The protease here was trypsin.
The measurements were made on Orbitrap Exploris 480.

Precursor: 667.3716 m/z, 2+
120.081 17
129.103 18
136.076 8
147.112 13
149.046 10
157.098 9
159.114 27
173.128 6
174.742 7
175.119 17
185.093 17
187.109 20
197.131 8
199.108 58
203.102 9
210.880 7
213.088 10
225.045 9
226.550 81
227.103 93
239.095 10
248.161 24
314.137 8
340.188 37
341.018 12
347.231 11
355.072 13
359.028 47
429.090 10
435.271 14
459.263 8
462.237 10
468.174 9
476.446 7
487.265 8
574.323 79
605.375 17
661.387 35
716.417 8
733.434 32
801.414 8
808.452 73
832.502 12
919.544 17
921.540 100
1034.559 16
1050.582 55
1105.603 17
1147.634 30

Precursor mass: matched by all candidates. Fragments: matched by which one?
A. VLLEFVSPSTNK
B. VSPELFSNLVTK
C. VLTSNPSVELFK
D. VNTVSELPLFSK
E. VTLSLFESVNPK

Which one? B, VSPELFSNLVTK.

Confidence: 99%
Peak labels:
147.112	y1
248.161	y2
347.231	y3
661.387	y6
808.452	y7
921.540	y8
1050.582	y9
1147.634	y10
574.323	y10++
187.109	b2
129.103	y1-H2O
159.114	a2
157.098	int. SP-CO
185.093	int. SP
199.108	int. PE-CO
227.103	int. PE
340.188	int. PEL
462.237	int. LFSN
120.081	imm F